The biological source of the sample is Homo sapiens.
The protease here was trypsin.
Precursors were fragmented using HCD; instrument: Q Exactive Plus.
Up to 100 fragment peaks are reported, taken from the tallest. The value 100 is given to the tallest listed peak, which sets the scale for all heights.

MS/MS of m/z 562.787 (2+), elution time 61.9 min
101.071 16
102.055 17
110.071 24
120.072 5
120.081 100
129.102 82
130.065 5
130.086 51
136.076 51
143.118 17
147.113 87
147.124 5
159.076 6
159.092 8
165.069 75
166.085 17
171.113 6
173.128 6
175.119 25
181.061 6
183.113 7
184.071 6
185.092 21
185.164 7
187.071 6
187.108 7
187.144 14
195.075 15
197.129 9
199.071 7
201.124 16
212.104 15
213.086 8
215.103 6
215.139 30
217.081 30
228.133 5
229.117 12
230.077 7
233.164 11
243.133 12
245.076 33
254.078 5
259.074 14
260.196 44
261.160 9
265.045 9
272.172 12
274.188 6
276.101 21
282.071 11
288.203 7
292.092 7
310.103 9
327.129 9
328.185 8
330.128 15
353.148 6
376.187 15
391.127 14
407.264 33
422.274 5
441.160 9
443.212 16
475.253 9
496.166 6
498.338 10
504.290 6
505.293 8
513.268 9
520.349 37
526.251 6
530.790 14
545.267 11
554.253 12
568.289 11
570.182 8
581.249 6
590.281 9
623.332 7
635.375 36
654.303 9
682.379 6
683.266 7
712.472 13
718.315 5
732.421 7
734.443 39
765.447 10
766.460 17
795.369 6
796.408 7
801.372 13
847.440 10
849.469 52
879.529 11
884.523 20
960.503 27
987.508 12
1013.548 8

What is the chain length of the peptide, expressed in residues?
9 amino acid residues.

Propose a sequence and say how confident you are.
M[Oxidation]QDVDLFIK (0.99)

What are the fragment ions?
Imm-Q 101.071, Imm-F 120.081, y1-H2O 129.102, y1-NH3 130.086, y1 147.113, b2-CH4SO 212.104, b2-NH3 259.074, y2 260.196, b2 276.101, b3-CH4SO 327.129, int. VDL 328.185, int. DVD 330.128, int. DLF 376.187, b3 391.127, y3 407.264, int. DVDL 443.212, int. VDLF 475.253, y4 520.349, parent-CH4SO++ 530.790, y5 635.375, y6 734.443, b7-CH4SO 801.372, y7 849.469, y8-NH3 960.503

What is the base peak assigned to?
At m/z 120.081 the ion is Imm-F, which denotes the immonium ion of phenylalanine.

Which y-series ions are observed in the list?
y1, y2, y3, y4, y5, y6 and y7.

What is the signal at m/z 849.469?
The m/z 849.469 peak is y7, meaning the last 7 residues (DVDLFIK), charge 1+.